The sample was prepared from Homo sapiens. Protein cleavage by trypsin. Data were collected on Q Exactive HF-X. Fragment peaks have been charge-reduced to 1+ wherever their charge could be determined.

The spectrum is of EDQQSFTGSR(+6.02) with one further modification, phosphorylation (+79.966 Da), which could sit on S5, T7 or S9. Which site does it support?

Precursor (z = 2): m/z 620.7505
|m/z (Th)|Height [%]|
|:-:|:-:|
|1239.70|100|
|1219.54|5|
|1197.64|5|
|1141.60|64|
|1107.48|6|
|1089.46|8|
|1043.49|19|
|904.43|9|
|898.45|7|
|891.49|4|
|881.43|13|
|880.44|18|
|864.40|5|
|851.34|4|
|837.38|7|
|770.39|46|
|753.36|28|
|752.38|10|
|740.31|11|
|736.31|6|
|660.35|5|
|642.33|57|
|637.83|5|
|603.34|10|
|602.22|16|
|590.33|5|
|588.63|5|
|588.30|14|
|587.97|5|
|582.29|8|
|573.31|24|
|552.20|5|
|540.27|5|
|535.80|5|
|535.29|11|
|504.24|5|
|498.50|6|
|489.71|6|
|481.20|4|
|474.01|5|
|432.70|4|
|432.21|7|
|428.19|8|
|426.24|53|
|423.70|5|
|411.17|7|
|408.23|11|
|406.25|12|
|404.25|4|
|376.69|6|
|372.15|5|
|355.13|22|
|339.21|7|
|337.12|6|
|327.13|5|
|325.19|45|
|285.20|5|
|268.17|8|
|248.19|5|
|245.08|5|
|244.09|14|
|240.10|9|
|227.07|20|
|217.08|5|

On the basis of y4 at 426.24 and y5 at 573.31, the site that fits is S5, not T7. Looking at y3 at 325.19, y4 at 426.24 and y5 at 573.31, the match is with S5, not with S9. site: S5 | peptide: EDQQS(+79.97)FTGSR(+6.02).

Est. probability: 99%
Marked peaks: a2 = 217.08, b2-H2O = 227.07, b2 = 245.08, y2 = 268.17, y3 = 325.19, b3-H2O = 355.13, internal DQQ = 372.15, y4-H2O = 408.23, y4 = 426.24, y8-H2O^2 = 489.71, y5 = 573.31, y6-H3PO4 = 642.33, y6 = 740.31, y7-H3PO4 = 770.39, y7-NH3 = 851.34, y8-H3PO4 = 898.45